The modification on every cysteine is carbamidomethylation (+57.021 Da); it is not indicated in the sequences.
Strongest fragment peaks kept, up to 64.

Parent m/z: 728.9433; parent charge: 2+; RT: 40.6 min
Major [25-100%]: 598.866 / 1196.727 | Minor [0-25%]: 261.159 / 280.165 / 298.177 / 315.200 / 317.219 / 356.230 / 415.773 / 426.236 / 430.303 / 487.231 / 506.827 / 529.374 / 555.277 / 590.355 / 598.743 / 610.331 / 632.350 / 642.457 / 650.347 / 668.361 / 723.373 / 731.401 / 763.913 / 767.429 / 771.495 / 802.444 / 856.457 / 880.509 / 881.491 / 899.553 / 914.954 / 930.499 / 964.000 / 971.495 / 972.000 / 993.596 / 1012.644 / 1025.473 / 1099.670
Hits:
  FIPSLQELVLLGK | 0.99
Modifications: none
Molecular formula: C70H117N15O18
Explained intensity: 69%
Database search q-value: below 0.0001
Taxon: Myxococcus xanthus
Marked peaks: 317.219 is y3, 430.303 is y4, 529.374 is y5, 642.457 is y6, 771.495 is y7, 899.553 is y8, 1012.644 is y9, 506.827 is y9 2+, 1099.670 is y10, 1196.727 is y11, 598.866 is y11 2+, 261.159 is b2, 590.355 is y11-NH3 2+, 280.165 is internal IPS-H2O, 298.177 is internal IPS, 426.236 is internal PSLQ, 555.277 is internal PSLQE, 668.361 is internal PSLQEL

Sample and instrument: The sample was obtained from Myxococcus xanthus DK 1622. Conditions of this sample: strain: DK1622 background; material: cells. Proteolysis was carried out with trypsin. The instrument was Orbitrap Exploris 480, and the fragmentation method was HCD.